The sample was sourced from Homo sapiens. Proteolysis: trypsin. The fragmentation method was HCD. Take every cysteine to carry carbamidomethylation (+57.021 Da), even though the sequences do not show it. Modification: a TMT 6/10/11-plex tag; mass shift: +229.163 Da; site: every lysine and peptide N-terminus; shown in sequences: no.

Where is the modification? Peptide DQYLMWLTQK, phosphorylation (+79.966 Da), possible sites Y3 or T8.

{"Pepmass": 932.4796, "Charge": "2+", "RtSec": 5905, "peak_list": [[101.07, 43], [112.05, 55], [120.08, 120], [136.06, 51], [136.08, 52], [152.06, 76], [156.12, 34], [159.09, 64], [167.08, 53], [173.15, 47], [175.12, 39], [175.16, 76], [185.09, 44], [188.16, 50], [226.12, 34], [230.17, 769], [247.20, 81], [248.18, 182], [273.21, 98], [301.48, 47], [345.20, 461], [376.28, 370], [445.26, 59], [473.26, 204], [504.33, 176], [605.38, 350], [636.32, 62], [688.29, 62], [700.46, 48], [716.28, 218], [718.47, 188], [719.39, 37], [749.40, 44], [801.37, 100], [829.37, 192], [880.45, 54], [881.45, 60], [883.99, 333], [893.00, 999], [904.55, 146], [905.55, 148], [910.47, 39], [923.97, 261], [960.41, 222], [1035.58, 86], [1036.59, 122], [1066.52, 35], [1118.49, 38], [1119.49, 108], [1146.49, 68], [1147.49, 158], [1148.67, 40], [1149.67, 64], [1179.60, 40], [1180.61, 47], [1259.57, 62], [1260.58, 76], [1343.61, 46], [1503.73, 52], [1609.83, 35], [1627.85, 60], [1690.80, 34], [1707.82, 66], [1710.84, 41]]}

Agreement with y3 at 605.38, b3 at 716.28 and b5 at 960.41 is found for Y3 but not for T8. Y3 is the modified position, so the peptide reads DQY[+79.9663]LMWLTQK.

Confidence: 99%
Fragment matches: 230.17 whole tag | 345.20 b1 | 376.28 y1 | 605.38 y3 | 960.41 b5 | 716.28 b3 | 473.26 b2 | 829.37 b4 | 718.47 y4 | 504.33 y2 | 905.55 y5 isotope | 904.55 y5 | 801.37 a4 | 1035.58 y6 | 1260.58 b7 isotope | 1146.49 b6 | 159.09 imm. W | 1259.57 b7 | 688.29 a3 | 445.26 a2 | 136.08 imm. Y | 700.46 y4-H2O | 101.07 imm. Q | 1148.67 y7 | 1118.49 a6